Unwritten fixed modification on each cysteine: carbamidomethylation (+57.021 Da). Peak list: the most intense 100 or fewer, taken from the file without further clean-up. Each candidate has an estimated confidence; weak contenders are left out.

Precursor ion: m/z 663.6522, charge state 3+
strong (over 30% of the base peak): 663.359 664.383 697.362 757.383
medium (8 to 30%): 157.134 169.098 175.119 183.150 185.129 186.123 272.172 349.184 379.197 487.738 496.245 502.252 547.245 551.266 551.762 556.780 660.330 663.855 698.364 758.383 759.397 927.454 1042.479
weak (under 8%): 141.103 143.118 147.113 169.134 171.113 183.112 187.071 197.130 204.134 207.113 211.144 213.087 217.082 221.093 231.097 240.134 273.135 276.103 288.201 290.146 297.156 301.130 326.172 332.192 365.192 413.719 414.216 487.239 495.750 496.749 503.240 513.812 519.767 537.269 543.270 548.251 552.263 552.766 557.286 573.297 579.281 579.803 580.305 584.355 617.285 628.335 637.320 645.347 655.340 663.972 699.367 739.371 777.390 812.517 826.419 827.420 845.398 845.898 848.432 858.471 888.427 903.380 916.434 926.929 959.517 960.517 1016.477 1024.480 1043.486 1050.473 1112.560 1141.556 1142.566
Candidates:
1. LNHHPVQM[+15.9949]QMPIGAEDR (prob. 99%)
Mods: oxidation on M8
Molecular formula: C83H133N27O26S2
Monoisotopic mass: 1987.9356 Da
Precursor error: -0.4 ppm
Cleavages seen: 10 of 16
Source protein: Elongation factor G 1 (fusA1, Q1D9P5)
Measured neutral mass: 1987.935 Da
Order not fixed by the main ion series: L1-H3, P5-Q7, G13-E15
Fragment annotation:
175.119	y1+
290.146	y2+
365.192	b3+
379.197	y7++
413.719	b7++
487.239	b8++
502.252	b4+
547.245	y5+
548.251	y5+ isotope
551.266	b9++
660.330	y6+
739.371	y7-H2O+
757.383	y7+
758.383	y7+ isotope
888.427	y8+
1016.477	y9+

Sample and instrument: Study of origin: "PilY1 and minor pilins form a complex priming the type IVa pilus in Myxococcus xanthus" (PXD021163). Species: Myxococcus xanthus DK 1622. Sample details: strain: DK1622 derivative. Protease used: trypsin. Tandem mass spectra were obtained on Q Exactive.